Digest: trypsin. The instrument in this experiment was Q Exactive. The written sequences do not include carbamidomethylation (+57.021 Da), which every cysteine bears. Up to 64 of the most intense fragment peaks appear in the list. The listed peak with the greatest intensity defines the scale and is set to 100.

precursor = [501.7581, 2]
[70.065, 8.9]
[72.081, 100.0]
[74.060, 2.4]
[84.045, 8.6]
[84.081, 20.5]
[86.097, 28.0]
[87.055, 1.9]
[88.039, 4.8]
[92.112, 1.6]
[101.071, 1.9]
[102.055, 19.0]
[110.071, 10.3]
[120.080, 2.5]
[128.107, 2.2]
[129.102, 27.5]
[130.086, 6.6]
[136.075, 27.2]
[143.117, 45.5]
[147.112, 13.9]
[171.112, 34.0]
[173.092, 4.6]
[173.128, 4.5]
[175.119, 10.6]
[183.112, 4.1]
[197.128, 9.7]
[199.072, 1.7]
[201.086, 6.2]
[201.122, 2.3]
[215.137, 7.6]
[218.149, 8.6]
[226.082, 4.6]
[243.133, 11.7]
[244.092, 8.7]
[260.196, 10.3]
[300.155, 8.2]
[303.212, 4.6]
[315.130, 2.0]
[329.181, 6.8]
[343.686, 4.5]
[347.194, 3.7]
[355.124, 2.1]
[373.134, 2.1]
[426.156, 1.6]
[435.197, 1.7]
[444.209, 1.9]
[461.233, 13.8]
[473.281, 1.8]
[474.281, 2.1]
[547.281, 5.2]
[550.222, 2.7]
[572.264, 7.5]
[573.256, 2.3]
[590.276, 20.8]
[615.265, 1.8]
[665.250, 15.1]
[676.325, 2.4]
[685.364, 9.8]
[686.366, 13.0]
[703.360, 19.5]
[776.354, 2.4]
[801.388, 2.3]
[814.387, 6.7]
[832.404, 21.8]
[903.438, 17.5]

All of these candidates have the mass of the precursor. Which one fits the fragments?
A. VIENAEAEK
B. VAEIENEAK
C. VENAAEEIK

B (VAEIENEAK). Matched ions (b and y): 4 for A, 10 for B and 3 for C.

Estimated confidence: 0.99
Peak identities: 72.081 -> immonium V | 143.117 -> a2 | 171.112 -> b2 | 86.097 -> immonium L/I | 129.102 -> y1-H2O | 832.404 -> y7 | 590.276 -> y5 | 84.081 -> immonium K-NH3 | 703.360 -> y6 | 102.055 -> immonium E | 903.438 -> y8 | 147.112 -> y1 | 461.233 -> y4 | 243.133 -> internal-EI | 244.092 -> internal-EN | 84.045 -> immonium E-H2O | 218.149 -> y2 | 300.155 -> b3 | 215.137 -> internal-EI-CO | 572.264 -> y5-H2O | 329.181 -> y3-H2O | 814.387 -> y7-H2O | 130.086 -> y1-NH3 | 201.086 -> internal-AE | 226.082 -> internal-EN-H2O | 173.092 -> internal-AE-CO | 347.194 -> y3 | 201.122 -> y2-NH3 | 355.124 -> internal-ENE-H2O | 373.134 -> internal-ENE | 315.130 -> internal-NEA | 444.209 -> y4-NH3 | 87.055 -> immonium N